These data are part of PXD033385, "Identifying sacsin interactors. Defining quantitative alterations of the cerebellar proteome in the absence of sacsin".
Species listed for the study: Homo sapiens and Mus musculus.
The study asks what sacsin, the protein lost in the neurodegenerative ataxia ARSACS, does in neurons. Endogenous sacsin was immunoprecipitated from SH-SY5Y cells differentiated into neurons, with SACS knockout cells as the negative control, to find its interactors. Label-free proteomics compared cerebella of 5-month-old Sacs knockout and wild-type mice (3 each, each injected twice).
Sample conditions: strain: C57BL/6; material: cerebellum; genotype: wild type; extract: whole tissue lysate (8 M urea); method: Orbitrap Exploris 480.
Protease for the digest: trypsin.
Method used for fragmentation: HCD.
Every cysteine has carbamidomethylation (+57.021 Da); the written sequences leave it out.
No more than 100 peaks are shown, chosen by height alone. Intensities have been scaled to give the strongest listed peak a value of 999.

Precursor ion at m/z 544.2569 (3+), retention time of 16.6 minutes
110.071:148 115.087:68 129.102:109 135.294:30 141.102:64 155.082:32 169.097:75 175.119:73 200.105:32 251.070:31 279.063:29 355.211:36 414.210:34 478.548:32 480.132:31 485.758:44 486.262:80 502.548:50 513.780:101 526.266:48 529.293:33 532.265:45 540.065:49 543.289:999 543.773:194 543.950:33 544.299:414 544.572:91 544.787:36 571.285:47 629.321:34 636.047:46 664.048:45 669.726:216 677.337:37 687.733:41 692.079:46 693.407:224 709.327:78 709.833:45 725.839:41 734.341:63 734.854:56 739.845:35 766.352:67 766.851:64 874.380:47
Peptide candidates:
1) VNM[Oxidation]EDLREQTHSR, very strong
PTMs: oxidation on M3
Elemental formula: C64H107N23O25S
Mass error: -2.5 ppm
Bonds covered: 6 of 12
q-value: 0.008
Residues the ladder does not order: M3-E4, L6-T10, H11-S12
Peak identities: 110.07 imm H | 175.12 y1 | 200.11 y3++ | 414.21 internal-REQ | 513.78 y8++ | 571.29 y9++ | 709.33 y11++ | 709.83 y11++ 13C | 766.35 y12++ | 766.85 y12++ 13C